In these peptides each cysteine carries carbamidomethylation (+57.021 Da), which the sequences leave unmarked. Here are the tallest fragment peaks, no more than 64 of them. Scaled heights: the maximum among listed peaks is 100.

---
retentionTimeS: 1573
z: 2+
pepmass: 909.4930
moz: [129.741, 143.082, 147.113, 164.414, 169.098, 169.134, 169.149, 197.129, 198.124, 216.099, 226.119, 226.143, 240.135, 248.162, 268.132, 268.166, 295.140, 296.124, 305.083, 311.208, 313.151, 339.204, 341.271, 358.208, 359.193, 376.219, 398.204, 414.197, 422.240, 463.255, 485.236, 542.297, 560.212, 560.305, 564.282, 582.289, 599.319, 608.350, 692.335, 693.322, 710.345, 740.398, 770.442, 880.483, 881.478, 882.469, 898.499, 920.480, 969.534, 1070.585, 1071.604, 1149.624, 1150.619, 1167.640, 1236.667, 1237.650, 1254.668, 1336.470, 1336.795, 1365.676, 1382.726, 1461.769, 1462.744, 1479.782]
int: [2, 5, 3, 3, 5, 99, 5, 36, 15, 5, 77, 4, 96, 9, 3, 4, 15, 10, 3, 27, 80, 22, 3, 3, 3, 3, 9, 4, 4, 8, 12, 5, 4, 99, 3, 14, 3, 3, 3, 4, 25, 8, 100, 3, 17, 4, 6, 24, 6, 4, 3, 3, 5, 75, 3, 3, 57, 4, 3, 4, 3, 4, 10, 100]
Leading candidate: AAPVPQSPTAQPLPSQTK (0.99)
Mods: none; Formula: C80H132N22O26; Calculated mass: 1816.9683 Da; Matched intensity: 91%; Backbone bonds with an ion: 15 of 17; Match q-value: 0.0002; From protein: Septin-type G domain-containing protein (SMACR_00919, A0A8S8ZRU6); Protein positions: 14-31; Protein's organism: Sordaria macrospora; Precursor neutral mass: 1816.971 Da
Assignments:
| m/z | ion |
|---|---|
| 1479.782 | y14 |
| 770.442 | y7 |
| 169.134 | internal-PV-CO |
| 560.305 | y5 |
| 240.135 | b3 |
| 313.151 | internal-PQS |
| 226.119 | internal-PQ |
| 1167.640 | y11 |
| 1254.668 | y12 |
| 197.129 | internal-PV |
| 311.208 | a4 |
| 920.480 | b10 |
| 339.204 | b4 |
| 881.478 | y8-NH3 |
| 295.140 | internal-PQS-H2O |
| 198.124 | internal-PQ-CO |
| 582.289 | internal-PQSPTA |
| 1462.744 | y14-NH3 |
| 398.204 | internal-PTAQ |
| 248.162 | y2 |
| 463.255 | y4 |
| 740.398 | y14++ |
| 969.534 | y9 |
| 898.499 | y8 |
| 1150.619 | y11-NH3 |
| 542.297 | y5-H2O |
| 216.099 | internal-QS |
| 169.098 | internal-AP |
| 143.082 | b2 |
| 268.166 | internal-APV |
| 422.240 | internal-PVPQ |
| 414.197 | internal-QSPT |
| 1461.769 | y14-H2O |
| 1070.585 | y10 |
| 376.219 | y3 |
| 1382.726 | y13 |
| 358.208 | y3-H2O |
| 1236.667 | y12-H2O |
| 1237.650 | y12-NH3 |
| 880.483 | y8-H2O |
| 147.113 | y1 |
| 1149.624 | y11-H2O |
| 359.193 | y3-NH3 |

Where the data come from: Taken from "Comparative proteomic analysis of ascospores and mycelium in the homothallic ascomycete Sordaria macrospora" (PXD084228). Source organism: Sordaria macrospora. Mycelium (liquid SWG, 4 days) or ascospores (solid SWG, 9-12 days) ground in liquid nitrogen, lysed; 12% SDS-PAGE lanes cut into 6 slices, in-gel digestion, C18 STAGE tips; nanoLC C18 on Q Exactive HF, data-dependent top-10 HCD. Sample conditions: genotype: wild type; medium: SWG medium. Protease used: trypsin. Measured on Q Exactive HF (HCD).